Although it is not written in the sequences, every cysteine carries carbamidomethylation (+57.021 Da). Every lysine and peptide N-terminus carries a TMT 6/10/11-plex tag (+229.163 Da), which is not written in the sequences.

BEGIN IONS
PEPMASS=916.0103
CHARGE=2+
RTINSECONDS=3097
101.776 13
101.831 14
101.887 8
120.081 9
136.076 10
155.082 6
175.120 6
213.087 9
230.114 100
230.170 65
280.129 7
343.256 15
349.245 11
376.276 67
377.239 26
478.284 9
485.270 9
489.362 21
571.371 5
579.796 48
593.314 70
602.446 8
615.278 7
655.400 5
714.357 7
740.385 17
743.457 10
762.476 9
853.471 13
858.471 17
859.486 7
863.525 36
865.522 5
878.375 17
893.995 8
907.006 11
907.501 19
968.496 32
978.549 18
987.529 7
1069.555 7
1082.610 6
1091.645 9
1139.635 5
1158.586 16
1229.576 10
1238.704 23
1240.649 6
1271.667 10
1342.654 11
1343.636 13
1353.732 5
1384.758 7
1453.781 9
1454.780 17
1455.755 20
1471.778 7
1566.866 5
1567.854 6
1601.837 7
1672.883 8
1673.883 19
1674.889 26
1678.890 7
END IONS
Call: FTDFIDTCLIK - 99%
Monoisotopic mass: 1830.0003 Da
Precursor mass error: +3.1 ppm
Protein: Misshapen-like kinase 1 (Mink1, F1LP90)
Species: Rattus norvegicus
Explained peaks:
  593.31 b3
  376.28 y1
  230.17 intact tag
  863.53 y5
  968.50 b6
  377.24 b1
  1238.70 y8
  489.36 y2
  1455.76 b10
  907.50 prec-NH3 2+
  978.55 y6
  740.39 b4
  1454.78 y10
  853.47 b5
  349.25 a1
  907.01 prec-H2O 2+
  1342.65 b9
  1229.58 b8
  1091.65 y7
  478.28 b2
  762.48 y4
  120.08 F immonium
  602.45 y3
  1069.56 b7
  1353.73 y9

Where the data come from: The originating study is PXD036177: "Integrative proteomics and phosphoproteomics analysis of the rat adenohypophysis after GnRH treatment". The sample under study is from Rattus norvegicus. Protease for the digest: trypsin. Acquired on Q Exactive HF with HCD.